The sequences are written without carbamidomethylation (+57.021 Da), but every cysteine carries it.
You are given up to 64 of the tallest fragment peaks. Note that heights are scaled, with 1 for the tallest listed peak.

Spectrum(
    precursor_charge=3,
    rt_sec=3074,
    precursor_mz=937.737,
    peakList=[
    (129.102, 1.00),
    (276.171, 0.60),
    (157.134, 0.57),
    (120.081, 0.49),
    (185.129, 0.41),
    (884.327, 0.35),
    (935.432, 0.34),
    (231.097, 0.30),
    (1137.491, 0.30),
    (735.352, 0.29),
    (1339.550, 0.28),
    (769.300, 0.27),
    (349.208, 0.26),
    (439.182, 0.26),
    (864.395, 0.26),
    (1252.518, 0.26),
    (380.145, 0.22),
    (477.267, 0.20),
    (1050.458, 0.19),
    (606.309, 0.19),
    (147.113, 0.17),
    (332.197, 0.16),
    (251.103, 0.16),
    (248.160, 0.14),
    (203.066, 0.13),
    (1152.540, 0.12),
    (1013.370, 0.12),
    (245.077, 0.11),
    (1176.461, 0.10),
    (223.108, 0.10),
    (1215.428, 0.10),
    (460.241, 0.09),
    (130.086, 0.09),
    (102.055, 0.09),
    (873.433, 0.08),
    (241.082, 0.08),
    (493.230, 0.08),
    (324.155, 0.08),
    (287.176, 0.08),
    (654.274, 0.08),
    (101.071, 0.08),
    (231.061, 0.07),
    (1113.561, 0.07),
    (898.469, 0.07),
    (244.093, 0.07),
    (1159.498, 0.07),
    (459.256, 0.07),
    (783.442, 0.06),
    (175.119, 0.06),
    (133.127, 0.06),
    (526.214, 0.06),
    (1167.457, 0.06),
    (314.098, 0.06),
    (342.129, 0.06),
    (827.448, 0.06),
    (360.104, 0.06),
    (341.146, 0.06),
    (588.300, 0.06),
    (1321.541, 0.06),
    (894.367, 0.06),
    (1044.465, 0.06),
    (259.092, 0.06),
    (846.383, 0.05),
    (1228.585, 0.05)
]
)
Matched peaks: {"101.071": "Q immonium", "102.055": "E immonium", "120.081": "F immonium", "129.102": "y1-18", "130.086": "y1-17", "147.113": "y1", "157.134": "a2", "185.129": "b2", "203.066": "internal DS", "231.061": "internal DD", "231.097": "internal EE-28", "241.082": "internal EE-18", "244.093": "internal QD", "245.077": "internal ED", "248.160": "y2", "259.092": "internal EE", "276.171": "internal FK", "324.155": "internal PPE", "332.197": "b3", "342.129": "internal PED", "349.208": "y3", "360.104": "internal DDE", "439.182": "internal PPED", "459.256": "y4-18", "460.241": "y4-17", "477.267": "y4", "526.214": "internal PPEDS", "588.300": "y5-18", "606.309": "y5", "654.274": "internal PPEDSQ", "735.352": "y6", "783.442": "b7", "846.383": "y7-18", "864.395": "y7", "898.469": "b8", "935.432": "y8", "1050.458": "y9", "1113.561": "b10", "1137.491": "y10", "1167.457": "y21-18^2", "1176.461": "y21^2", "1228.585": "b11", "1252.518": "y11", "1321.541": "y12-18", "1339.550": "y12"}
Best candidate: ALFKPPEDSQDDESDSDAEEEQTTK (almost certain)
Theoretical neutral mass: 2810.1890 Da | Explained intensity: 80% | Bond coverage: 19 of 24 | Protein: THO complex subunit 5 (THOC5, Q13769) | Order not fixed by the main ion series: A1-L2, P5-E7, S9-Q10, D12-E13

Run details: The material is from Homo sapiens. Experimental condition: material: T lymphocyte nuclei; extract: TiO2 phosphopeptide enrichment; silac mix: resting vs IL-2 stimulated 5 min. Digestion: trypsin. For these spectra the fragmentation method was HCD.